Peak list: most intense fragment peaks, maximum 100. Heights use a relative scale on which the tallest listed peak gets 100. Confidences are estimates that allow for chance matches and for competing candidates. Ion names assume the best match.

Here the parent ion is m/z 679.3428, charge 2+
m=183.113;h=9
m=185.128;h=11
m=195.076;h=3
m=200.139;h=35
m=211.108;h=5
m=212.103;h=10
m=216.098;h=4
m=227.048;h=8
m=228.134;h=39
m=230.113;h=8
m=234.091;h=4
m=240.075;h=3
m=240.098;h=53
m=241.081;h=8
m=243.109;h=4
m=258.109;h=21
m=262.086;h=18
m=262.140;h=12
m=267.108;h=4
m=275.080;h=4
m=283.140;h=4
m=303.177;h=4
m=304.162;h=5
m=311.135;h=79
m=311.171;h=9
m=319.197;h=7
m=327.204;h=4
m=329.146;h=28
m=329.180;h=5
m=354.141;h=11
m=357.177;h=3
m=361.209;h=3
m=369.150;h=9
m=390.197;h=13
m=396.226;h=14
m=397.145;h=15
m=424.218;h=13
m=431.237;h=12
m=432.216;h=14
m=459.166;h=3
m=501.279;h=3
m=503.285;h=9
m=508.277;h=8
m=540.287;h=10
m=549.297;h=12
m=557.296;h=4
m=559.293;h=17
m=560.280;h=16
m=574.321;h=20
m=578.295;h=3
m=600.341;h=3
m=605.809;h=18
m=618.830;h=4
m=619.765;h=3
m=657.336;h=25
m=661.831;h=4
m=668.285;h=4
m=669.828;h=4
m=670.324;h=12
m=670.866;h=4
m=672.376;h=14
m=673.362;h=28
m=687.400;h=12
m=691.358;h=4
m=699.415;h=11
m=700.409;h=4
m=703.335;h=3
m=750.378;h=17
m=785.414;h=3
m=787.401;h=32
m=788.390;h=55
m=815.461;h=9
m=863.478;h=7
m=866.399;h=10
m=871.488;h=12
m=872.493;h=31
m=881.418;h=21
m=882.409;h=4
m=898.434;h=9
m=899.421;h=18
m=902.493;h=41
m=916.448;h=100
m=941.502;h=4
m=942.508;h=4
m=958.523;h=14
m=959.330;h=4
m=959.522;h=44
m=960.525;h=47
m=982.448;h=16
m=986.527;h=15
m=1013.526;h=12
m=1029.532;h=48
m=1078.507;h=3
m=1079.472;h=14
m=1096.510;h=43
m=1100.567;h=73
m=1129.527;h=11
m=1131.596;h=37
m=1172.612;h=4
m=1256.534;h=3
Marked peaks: 303.177 [y2 +QR]; 431.237 [y3 +Q]; 560.280 [y4 +Q(deam)]; 673.362 [y5 +L]; 788.390 [y6 +D]; 916.448 [y7 +Q]; 1029.532 [y8 +L]; 1100.567 [y9 +A]; 258.109 [b2 +EQ]; 329.146 [b3 +A]; 898.434 [y7-H2O]; 899.421 [y7-NH3]; 605.809 [y10-H2O^2+]; 240.098 [b2-H2O]; 241.081 [b2-NH3]; 311.135 [b3-H2O]; 424.218 [b4-H2O]; 668.285 [b6-NH3]; 230.113 [a2]; 357.177 [int(LQD)]
Interpretation: EQALQDLQ(deam)QQR
Confidence in the match: unlikely, 35%
Alternatives: EQALQDLQQ(deam)QR - unlikely, 30%; EQALQDLQQQ(deam)R - unlikely, 25%
Positional isomers that this scan does not fully resolve.
Protein match: Early endosome antigen 1 (EEA1, Q15075)
Residues: 747-757
Taxon: Homo sapiens

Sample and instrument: Organism of origin: Homo sapiens. Sample conditions: run type: fraction series; material: cell lysate tryptic digest; method: 2D SCX-RP UHPLC-MS/MS, long gradients; fraction: SCX 10 mM salt step. Cleaved with trypsin. Fragmentation method: HCD.